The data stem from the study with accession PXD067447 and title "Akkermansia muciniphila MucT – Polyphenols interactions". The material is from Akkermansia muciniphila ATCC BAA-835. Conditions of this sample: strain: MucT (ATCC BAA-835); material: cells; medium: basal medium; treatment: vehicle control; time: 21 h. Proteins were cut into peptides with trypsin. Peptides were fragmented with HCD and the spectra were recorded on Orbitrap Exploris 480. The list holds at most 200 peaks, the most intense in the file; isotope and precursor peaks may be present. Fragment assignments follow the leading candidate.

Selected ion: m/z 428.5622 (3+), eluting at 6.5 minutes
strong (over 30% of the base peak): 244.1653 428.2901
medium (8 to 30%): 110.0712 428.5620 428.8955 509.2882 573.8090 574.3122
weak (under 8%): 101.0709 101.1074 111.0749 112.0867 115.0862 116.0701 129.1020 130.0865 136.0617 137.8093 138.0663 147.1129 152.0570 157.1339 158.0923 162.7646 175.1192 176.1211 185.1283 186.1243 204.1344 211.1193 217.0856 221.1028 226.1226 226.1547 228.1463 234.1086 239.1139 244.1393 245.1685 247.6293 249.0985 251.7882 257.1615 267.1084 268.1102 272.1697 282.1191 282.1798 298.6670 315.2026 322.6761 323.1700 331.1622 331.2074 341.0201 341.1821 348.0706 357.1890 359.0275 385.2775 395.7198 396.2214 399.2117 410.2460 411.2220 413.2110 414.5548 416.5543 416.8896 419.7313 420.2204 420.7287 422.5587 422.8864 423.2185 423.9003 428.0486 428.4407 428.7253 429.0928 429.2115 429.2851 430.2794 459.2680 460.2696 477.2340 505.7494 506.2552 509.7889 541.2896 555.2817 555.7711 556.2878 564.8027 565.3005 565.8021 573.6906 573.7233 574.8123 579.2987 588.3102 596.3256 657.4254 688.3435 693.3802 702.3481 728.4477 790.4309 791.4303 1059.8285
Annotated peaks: 428.5620 precursor 3+ | 573.8090 y10 2+ | 428.8955 precursor 3+ iso1 | 110.0712 immonium H | 509.2882 y9 2+ | 574.3122 y10 2+ iso1 | 509.7889 y9 2+ iso1 | 422.8864 precursor-NH3 3+ | 175.1192 y1 | 790.4309 y7 | 565.3005 y10-NH3 2+ | 395.7198 y7 2+ | 267.1084 b2 | 239.1139 a2 | 423.2185 precursor-NH3 3+ iso1 | 564.8027 y10-H2O 2+ | 357.1890 int(EAR) | 459.2680 y4 | 574.8123 y10 2+ iso2 | 249.0985 b2-H2O | 791.4303 y7 iso1 | 413.2110 b7 2+ | 505.7494 b9 2+ | 506.2552 b9 2+ iso1 | 693.3802 y6 | 331.2074 y3 | 158.0923 y1-NH3 | 596.3256 y5 | 422.5587 precursor-H2O 3+ | 555.2817 b10 2+ | 111.0749 immonium H iso1 | 460.2696 y4 iso1 | 396.2214 y7 2+ iso1 | 101.0709 immonium Q | 565.8021 y10-NH3 2+ iso1 | 477.2340 b8 2+ | 579.2987 y5-NH3 | 298.6670 y5 2+ | 247.6293 b4 2+ | 268.1102 b2 iso1 | 257.1615 y2-NH3 | 176.1211 y1 iso1 | 112.0867 immonium R-NH3
Best hit: HEARPPHQGVR
Certainty: almost certain
PTMs: none
Chemical formula: C54H86N22O15
Mass error: +0.4 ppm
Protein match: exo-alpha-sialidase (Amuc_1547, B2ULI1)
Neutral mass: 1282.665 Da
Residues the ladder does not order: A3-R4